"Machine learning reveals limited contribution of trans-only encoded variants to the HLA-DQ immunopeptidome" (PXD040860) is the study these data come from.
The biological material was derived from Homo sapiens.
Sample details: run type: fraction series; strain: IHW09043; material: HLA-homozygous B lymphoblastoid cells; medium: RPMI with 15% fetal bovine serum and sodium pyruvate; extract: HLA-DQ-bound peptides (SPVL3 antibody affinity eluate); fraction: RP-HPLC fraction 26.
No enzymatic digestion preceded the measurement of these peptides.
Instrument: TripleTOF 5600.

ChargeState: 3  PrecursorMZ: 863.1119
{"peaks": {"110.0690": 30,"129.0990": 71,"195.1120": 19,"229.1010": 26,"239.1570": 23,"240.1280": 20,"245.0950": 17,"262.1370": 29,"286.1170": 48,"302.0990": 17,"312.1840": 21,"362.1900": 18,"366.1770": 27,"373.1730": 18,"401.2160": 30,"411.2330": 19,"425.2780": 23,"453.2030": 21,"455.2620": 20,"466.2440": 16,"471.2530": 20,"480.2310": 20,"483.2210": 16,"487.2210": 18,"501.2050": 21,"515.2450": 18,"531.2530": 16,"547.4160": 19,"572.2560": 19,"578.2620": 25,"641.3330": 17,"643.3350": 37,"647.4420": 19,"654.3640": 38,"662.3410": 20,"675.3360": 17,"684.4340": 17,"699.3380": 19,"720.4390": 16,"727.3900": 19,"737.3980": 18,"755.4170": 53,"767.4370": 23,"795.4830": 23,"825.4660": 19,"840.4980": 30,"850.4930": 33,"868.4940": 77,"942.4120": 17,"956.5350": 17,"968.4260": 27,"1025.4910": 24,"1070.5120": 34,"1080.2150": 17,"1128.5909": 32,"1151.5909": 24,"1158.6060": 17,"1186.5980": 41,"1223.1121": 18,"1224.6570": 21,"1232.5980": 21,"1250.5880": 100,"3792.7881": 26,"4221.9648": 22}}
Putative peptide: TPLLMQALPMGALPQGPM(ox)QNATKY [high]
Modified residues: oxidation on M18
Molecular formula: C114H187N29O33S3
Theoretical neutral mass: 2586.3008 Da
Protein match: HLA class II histocompatibility antigen gamma chain (CD74, P04233)
Location: 111-134
Organism: Homo sapiens
Peak annotations:
| m/z | ion |
|---|---|
| 1025.4910 | y9 |
| 1250.5880 | y11 |
| 425.2780 | b4 |
| 755.4170 | b7 |
| 868.4940 | b8 |
| 1224.6570 | b12 |
| 1186.5980 | y22-NH3^2+ |
| 737.3980 | b7-H2O |
| 850.4930 | b8-H2O |
| 654.3640 | int. PLLMQA |